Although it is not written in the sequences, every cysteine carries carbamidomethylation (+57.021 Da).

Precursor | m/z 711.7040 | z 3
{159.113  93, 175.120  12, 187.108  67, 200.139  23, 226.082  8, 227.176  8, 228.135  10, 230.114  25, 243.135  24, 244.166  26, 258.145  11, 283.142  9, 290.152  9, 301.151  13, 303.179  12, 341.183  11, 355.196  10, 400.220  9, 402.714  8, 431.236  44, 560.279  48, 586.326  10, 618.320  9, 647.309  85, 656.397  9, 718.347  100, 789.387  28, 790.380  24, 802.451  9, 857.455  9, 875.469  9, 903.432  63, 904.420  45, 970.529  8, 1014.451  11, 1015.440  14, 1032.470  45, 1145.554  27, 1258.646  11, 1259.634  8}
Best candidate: SVATQVFAALLENAASEQGAR - 99%
Molecular formula: C91H149N27O32
Precursor mass error: +1.9 ppm
Explained intensity: 85%
Neutral mass: 2132.090 Da
Order not shown by the fragments: S1-V2, T4-V6, F7-A9, G19-A20
Fragment annotation: 175.120 (y1) | 303.179 (y3) | 431.236 (y4) | 560.279 (y5) | 647.309 (y6) | 718.347 (y7) | 789.387 (y8) | 903.432 (y9) | 1032.470 (y10) | 1145.554 (y11) | 1258.646 (y12) | 187.108 (b2) | 258.145 (b3) | 586.326 (b6) | 875.469 (b9) | 1014.451 (y10-H2O) | 1015.440 (y10-NH3) | 341.183 (b4-H2O) | 857.455 (b9-H2O) | 970.529 (b10-H2O) | 159.113 (a2) | 200.139 (int. QV-CO) | 227.176 (int. LL) | 228.135 (int. QV) | 230.114 (int. TQ) | 243.135 (int. LE) | 283.142 (int. ATQ-H2O) | 290.152 (int. FAA) | 301.151 (int. ATQ) | 400.220 (int. VATQ)

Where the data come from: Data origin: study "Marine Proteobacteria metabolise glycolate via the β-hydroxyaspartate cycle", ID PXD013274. Taxonomy: Paracoccus denitrificans PD1222. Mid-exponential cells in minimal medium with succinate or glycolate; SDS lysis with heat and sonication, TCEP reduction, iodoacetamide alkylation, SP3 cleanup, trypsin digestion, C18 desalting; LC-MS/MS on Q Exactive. Experimental condition: strain: PD1222; material: cells; time: mid-exponential phase; extract: SDS lysate, tryptic peptides (SP3). The protein sample was treated with trypsin for digestion. The mass spectrometer was Q Exactive.